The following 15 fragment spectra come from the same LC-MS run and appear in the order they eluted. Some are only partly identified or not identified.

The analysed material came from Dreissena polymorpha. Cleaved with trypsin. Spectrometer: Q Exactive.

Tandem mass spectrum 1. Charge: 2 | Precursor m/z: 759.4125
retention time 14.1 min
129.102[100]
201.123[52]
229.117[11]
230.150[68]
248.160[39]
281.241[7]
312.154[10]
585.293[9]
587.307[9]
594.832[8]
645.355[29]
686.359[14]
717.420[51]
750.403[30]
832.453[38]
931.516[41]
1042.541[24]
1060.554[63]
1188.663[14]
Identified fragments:
y2 248.160
y7 717.420
y8 832.453
y9 931.516
y10 1060.554
y11 1188.663
y11++ 594.832
y12++ 645.355
b2 229.117
b5 587.307
b6 686.359
y1-H2O 129.102
y2-H2O 230.150
y10-H2O 1042.541
b3-H2O 312.154
a2 201.123
p-H2O++ 750.403
Best hit: EVTKEVDGQGKVTK
Chance of being right: 99%

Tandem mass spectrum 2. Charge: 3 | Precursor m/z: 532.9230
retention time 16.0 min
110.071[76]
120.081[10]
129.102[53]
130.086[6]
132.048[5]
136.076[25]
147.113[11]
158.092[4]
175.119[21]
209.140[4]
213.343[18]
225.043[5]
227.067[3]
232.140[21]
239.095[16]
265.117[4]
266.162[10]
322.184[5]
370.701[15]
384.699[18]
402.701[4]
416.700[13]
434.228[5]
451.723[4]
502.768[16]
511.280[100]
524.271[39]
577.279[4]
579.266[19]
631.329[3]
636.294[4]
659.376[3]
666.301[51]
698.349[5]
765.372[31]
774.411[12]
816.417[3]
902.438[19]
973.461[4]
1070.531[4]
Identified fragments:
y1 175.119
y2 322.184
y4 579.266
y5 666.301
y6 765.372
y7 902.438
y7++ 451.723
y8 973.461
y9 1070.531
b2 266.162
b7++ 416.700
y1-NH3 158.092
b6-CH4SO 631.329
imm H 110.071
imm F 120.081
Best hit: HKNM[Oxidation]PAHVSPC[Carbamidomethyl]FR
Chance of being right: 99%

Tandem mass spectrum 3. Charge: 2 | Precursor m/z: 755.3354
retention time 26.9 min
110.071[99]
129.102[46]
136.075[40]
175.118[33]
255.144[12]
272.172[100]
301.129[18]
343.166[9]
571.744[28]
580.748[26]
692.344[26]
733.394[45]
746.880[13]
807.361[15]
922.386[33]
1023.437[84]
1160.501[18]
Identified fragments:
y1 175.118
y2 272.172
y5 692.344
y6 807.361
y7 922.386
y8 1023.437
y9 1160.501
y9++ 580.748
y2-NH3 255.144
y9-H2O++ 571.744
internal-YH 301.129
imm H 110.071
imm Y 136.075
Best hit: VSYHTDDQYEPR
Chance of being right: 99%

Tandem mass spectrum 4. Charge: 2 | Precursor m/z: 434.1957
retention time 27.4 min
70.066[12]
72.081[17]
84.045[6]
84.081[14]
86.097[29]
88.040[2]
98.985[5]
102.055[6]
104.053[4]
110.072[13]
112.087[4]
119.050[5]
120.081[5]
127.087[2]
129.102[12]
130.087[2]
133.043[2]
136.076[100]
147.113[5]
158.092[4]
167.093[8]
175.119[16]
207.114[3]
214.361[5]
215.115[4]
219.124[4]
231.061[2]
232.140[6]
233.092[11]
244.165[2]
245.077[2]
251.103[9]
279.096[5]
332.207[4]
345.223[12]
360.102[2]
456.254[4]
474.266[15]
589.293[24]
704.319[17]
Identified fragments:
y1 175.119
y2 232.140
y3 345.223
y4 474.266
y5 589.293
y6 704.319
b2 279.096
y1-NH3 158.092
y2-NH3 215.115
y4-H2O 456.254
a2 251.103
internal-DD 231.061
internal-DE 245.077
internal-DDE 360.102
imm E-H2O 84.045
imm L/I 86.097
imm D 88.040
imm E 102.055
imm R-NH3 112.087
imm Y 136.076
Best hit: YDDELGR
Chance of being right: 99%

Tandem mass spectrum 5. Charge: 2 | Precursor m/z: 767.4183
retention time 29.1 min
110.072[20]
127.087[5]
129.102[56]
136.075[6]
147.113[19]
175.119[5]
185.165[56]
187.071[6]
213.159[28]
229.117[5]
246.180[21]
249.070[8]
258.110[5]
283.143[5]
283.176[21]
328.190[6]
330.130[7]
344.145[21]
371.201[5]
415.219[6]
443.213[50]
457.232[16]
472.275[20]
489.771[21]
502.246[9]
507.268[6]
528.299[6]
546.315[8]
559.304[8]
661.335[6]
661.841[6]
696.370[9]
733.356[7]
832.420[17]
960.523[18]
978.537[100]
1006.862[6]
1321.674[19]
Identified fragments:
y1 147.113
y2 246.180
y4 472.275
y5 559.304
y6 696.370
y9 978.537
y9++ 489.771
y10++ 546.315
y12 1321.674
y12++ 661.335
b2 213.159
b3 328.190
b4 443.213
y1-H2O 129.102
y9-H2O 960.523
a2 185.165
a4 415.219
internal-DL 229.117
internal-PGK 283.176
internal-VDD 330.130
internal-DDL 344.145
internal-PGKHS 507.268
imm H 110.072
y12++ isotope 661.841
Best hit: LVDDLPGKHSPEVK
Chance of being right: 99%

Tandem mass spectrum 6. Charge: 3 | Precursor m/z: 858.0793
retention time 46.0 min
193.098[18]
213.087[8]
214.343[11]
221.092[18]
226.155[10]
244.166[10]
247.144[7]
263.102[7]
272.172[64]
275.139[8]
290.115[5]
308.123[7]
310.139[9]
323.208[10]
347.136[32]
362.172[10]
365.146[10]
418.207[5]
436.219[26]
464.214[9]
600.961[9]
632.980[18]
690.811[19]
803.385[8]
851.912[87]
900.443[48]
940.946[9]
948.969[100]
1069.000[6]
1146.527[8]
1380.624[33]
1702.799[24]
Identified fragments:
y12 1380.624
y12++ 690.811
y14++ 803.385
y16++ 900.443
y17++ 948.969
b2 221.092
b3 308.123
b4 365.146
b5 464.214
b16 1702.799
b16++ 851.912
y5-H2O++ 275.139
b3-H2O 290.115
b4-H2O 347.136
a2 193.098
a5 436.219
internal-PD 213.087
internal-PK 226.155
internal-PDP 310.139
internal-PPK 323.208
Best hit: GYSGVPDPPPPKPHEFSSESFASR
Chance of being right: 90%

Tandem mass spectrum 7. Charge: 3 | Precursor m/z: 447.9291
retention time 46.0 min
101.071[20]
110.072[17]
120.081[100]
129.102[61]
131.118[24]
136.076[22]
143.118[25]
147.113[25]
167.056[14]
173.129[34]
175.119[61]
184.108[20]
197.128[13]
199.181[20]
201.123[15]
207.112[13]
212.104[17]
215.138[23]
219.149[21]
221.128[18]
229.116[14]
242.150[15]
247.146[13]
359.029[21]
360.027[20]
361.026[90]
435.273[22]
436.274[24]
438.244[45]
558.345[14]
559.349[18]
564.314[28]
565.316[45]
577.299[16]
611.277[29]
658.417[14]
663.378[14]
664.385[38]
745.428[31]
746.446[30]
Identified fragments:
y1 147.113
y6 745.428
b2 242.150
y1-H2O 129.102
imm Q 101.071
Best hit: LQELIDKLQNK
Chance of being right: 90%

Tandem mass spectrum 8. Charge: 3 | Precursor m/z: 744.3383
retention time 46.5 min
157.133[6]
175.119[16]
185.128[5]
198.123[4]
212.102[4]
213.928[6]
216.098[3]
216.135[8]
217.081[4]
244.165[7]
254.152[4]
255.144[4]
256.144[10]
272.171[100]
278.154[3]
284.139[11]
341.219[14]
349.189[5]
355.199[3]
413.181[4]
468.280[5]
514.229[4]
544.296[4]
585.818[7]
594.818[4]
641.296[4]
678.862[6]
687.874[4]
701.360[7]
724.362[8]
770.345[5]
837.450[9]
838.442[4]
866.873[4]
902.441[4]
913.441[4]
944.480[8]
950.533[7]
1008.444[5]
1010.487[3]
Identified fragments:
y2 278.154
y3 349.189
y5 641.296
y6 770.345
y14++ 866.873
y16++ 1008.444
b2 216.135
b2-H2O 198.123
Best hit: SKPWETMSEEQKEYEAMK
Chance of being right: 90%
Probably mixed in: LASESHVIIHTVSISQAADPR/3 at m/z 744.40, with y1 175.119, b2 185.128, y2 272.171, b7 724.362, b8 837.450, y9 944.480, b9 950.533

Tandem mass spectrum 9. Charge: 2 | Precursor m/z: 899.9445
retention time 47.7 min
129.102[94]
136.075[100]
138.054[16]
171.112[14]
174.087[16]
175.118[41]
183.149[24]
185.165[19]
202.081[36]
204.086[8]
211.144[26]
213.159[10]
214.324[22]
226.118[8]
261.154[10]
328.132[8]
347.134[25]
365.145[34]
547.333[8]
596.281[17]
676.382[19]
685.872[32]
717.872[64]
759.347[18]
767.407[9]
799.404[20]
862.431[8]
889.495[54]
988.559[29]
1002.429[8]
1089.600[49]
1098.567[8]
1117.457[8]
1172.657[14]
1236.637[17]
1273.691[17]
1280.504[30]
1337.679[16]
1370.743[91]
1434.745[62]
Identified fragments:
y1 175.118
y4 547.333
y5 676.382
y7 889.495
y8 988.559
y9 1089.600
y10 1236.637
y11 1337.679
y12 1434.745
y12++ 717.872
y13++ 799.404
b2 202.081
b3 365.145
y11-CH4SO 1273.691
y12-CH4SO 1370.743
y12-CH4SO++ 685.872
y13-CH4SO++ 767.407
b3-H2O 347.134
a2 174.087
imm Y 136.075
Best hit: NSYPTM[Oxidation]TVNVELMKR
Chance of being right: 99%

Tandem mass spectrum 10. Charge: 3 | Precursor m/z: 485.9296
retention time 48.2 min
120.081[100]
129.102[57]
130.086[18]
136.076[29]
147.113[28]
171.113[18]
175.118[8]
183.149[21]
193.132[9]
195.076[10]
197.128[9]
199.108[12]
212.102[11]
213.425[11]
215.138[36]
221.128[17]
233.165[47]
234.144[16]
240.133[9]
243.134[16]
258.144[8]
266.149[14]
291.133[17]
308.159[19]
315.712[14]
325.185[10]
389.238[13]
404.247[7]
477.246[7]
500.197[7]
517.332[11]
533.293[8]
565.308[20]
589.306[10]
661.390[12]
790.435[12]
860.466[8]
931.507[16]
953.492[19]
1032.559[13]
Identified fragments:
y1 147.113
y2 234.144
y4 404.247
y5 533.293
y6 661.390
y7 790.435
y8 953.492
y8++ 477.246
y1-H2O 129.102
y1-NH3 130.086
y5-H2O++ 258.144
y10-H2O++ 589.306
a2 233.165
internal-GI 171.113
internal-IE-CO 215.138
internal-IE 243.134
imm F 120.081
imm Y 136.076
Best hit: FIELYEKEGISK
Chance of being right: 99%
Probably mixed in: NPLPTADDIKLEK/3 at m/z 485.27, with b2 212.102, b3 325.185, y3 389.238, y4 517.332, y7 860.466, y8 931.507, y9 1032.559

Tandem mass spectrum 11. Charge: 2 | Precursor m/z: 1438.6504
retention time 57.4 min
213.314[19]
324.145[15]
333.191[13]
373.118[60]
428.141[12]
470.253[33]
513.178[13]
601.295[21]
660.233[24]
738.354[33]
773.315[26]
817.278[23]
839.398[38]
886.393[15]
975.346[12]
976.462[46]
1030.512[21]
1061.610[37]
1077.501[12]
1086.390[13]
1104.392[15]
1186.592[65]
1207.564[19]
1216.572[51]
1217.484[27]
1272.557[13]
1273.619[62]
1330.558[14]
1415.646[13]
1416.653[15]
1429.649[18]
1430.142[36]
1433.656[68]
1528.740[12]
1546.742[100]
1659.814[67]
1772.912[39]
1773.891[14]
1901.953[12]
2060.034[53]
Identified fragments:
y2 333.191
y3 470.253
y4 601.295
y5 738.354
y6 839.398
y7 976.462
y9 1186.592
y10 1273.619
y11 1433.656
y12 1546.742
y13 1659.814
y14 1772.912
y15 1901.953
y17 2060.034
y17++ 1030.512
y20++ 1216.572
b8 817.278
b10 975.346
b11 1104.392
b12 1217.484
b13 1330.558
b23++ 1272.557
y11-H2O 1415.646
y12-H2O 1528.740
y20-H2O++ 1207.564
b5-NH3 428.141
b11-H2O 1086.390
p-H2O++ 1429.649
p-NH3++ 1430.142
internal-HW 324.145
internal-PC[Carbamidomethyl]D 373.118
internal-PC[Carbamidomethyl]DGTE 660.233
y11-H2O isotope 1416.653
Best hit: GGSENPC[Carbamidomethyl]DGTEIILC[Carbamidomethyl]SPIHTHMHWK
Chance of being right: 99%

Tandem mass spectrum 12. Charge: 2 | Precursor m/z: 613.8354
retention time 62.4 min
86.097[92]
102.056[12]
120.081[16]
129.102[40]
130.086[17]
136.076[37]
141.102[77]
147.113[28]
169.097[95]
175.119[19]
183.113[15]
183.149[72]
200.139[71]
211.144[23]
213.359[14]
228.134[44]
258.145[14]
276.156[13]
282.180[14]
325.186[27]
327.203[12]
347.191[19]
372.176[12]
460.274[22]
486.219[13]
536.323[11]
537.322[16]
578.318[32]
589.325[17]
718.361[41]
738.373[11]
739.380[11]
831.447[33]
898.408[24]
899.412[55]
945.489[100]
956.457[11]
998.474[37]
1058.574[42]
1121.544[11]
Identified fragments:
y1 147.113
y2 276.156
y3 347.191
y4 460.274
y5 589.325
y6 718.361
y7 831.447
y8 945.489
y9 1058.574
y10++ 578.318
b2 169.097
b3 282.180
y1-H2O 129.102
y1-NH3 130.086
y2-H2O 258.145
a2 141.102
internal-PI-CO 183.149
internal-IN-CO 200.139
internal-PI 211.144
internal-IN 228.134
internal-PIN 325.186
internal-LEE 372.176
internal-NLEE 486.219
imm L/I 86.097
imm E 102.056
Best hit: APINLEELAEK
Chance of being right: 99%

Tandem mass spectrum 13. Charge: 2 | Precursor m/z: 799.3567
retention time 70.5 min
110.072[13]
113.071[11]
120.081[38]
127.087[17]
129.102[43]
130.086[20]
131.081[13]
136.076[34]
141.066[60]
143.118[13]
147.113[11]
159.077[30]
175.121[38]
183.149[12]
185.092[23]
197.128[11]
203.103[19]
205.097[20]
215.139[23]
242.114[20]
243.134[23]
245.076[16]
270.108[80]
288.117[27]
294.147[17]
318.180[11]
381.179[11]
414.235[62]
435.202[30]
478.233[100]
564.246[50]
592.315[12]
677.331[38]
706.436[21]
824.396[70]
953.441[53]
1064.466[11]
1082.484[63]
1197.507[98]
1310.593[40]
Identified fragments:
y1 175.121
y3 435.202
y4 564.246
y5 677.331
y6 824.396
y7 953.441
y8 1082.484
y9 1197.507
y10 1310.593
b2 159.077
b3 288.117
y8-H2O 1064.466
b2-H2O 141.066
b3-H2O 270.108
a2 131.081
internal-EL-CO 215.139
internal-EL 243.134
internal-DE 245.076
imm F 120.081
Best hit: GTELDEEFIEMER
Chance of being right: 99%

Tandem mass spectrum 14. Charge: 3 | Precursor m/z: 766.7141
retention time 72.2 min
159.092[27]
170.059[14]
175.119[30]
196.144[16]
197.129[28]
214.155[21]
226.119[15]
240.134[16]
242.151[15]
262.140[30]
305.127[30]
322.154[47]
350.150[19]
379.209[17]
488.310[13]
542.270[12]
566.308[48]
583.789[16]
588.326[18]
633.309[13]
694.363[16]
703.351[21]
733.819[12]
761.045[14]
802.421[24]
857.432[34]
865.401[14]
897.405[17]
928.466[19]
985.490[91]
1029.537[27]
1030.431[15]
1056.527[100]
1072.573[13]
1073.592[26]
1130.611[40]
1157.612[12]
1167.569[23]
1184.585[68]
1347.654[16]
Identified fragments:
y2 262.140
y4 488.310
b2 242.151
b12-NH3++ 733.819
b15-NH3++ 897.405
a2 214.155
p-NH3+++ 761.045
Best hit: QIEKELNDTC[Carbamidomethyl]HDVLDLLDK
Chance of being right: 60%

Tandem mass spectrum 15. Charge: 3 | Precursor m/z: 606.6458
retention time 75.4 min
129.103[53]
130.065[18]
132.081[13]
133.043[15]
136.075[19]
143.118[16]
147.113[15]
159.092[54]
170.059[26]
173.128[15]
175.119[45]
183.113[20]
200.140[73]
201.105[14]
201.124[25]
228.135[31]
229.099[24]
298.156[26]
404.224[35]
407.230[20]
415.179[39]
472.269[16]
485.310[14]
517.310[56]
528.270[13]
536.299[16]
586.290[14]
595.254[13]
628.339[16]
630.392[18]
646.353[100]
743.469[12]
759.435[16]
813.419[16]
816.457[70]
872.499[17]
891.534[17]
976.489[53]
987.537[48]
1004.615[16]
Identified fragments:
y1 175.119
y3 404.224
y4 517.310
y5 646.353
y6 759.435
y7 816.457
y8 976.489
y5-H2O 628.339
b2-NH3 298.156
internal-PM-CO 201.105
internal-PM 229.099
internal-PMW 415.179
imm C(cam) 133.043
imm W 159.092
Best hit: WKPMWLC[Carbamidomethyl]GIELTQR
Chance of being right: 99%